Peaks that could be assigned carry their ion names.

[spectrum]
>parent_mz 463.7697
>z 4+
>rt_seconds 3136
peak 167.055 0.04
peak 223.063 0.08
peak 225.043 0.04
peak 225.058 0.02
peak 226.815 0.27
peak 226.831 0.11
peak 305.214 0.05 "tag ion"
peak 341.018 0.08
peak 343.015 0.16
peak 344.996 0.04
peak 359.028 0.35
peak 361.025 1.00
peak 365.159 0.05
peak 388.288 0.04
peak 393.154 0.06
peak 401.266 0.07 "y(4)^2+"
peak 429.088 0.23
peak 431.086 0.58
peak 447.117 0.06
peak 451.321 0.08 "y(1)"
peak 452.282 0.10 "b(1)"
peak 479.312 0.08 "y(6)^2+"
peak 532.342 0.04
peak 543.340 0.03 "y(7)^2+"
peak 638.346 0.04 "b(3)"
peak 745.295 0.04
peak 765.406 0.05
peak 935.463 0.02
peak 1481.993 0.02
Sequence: [TMTpro]-FADEQGVPRPK[TMTpro] [0.90]
PTMs: a TMTpro tag on the N-terminus and a TMTpro tag on K11 | Precursor error: -0.2 ppm | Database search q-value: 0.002 | Observed mass: 1851.050 Da | Stretches of unproven order: A2-D3, G6-V7, P8-P10

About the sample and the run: Proteins were proteolysed with trypsin. The spectra were recorded on Orbitrap Fusion Lumos.